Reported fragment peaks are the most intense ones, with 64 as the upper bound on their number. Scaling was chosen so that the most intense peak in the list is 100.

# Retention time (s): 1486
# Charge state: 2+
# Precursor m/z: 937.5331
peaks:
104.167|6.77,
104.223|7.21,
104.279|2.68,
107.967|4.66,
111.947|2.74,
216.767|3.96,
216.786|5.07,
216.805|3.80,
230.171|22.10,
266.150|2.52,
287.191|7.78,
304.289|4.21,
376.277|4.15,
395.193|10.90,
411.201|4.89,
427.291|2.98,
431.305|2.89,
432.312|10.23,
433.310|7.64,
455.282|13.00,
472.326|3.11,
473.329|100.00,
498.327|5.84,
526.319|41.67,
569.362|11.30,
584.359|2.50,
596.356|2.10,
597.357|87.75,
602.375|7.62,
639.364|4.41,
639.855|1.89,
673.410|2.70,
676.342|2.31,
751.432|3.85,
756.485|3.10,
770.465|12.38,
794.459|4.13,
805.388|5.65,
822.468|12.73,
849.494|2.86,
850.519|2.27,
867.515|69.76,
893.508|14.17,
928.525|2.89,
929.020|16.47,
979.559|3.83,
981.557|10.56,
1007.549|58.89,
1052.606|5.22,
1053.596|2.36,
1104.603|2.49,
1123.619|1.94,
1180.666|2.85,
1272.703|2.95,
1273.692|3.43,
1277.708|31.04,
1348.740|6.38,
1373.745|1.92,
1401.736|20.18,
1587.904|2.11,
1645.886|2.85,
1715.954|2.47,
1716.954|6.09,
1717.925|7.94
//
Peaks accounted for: y1 +K(tmt) (376.277), y2 +P (473.329), y3 +E (602.375), y4 +A (673.410), y5 +P (770.465), y6 +P (867.515), y7 +N (981.557), y8 +A (1052.606), y10 +GA (1180.666), y11 +P (1277.708), y11++ (639.364), y12 +A (1348.740), b1 +(tmt)-G (287.191), b3 +PA (455.282), b4 +A (526.319), b5 +A (597.357), b7 +PG (751.432), b8 +A (822.468), b9 +A (893.508), b10 +N (1007.549), b11 +P (1104.603), b13 +PA (1272.703), b14 +E (1401.736), y3-H2O (584.359), a3 (427.291), a4 (498.327), a5 (569.362), a10 (979.559), a14 (1373.745), precursor-H2O++ (928.525), precursor-NH3++ (929.020), int(PPA) (266.150), int(PPAE) (395.193), int(PGAAN) (411.201), intact tag (230.171)
Proposed peptide: (tmt)-GPAAAPGAANPPAEPK(tmt) (confidence 99%)
Formula: C78[13C]8H138N20[15N]2O24
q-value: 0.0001
From protein: Ubiquilin 2 (Ubqln2, D4AA63)
Location: 16-31
Organism: Rattus norvegicus
Observed mass: 1873.052 Da
Stretches of unproven order: P2-A3

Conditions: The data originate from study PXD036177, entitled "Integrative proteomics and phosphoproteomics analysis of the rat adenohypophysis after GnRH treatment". Taxonomy: Rattus norvegicus. Conditions of this sample: material: adenohypophysis; multiplexed conditions: negative control and GnRH (gonadorelin) treated. The digesting enzyme was trypsin. MS instrument: Q Exactive HF | fragmentation: HCD.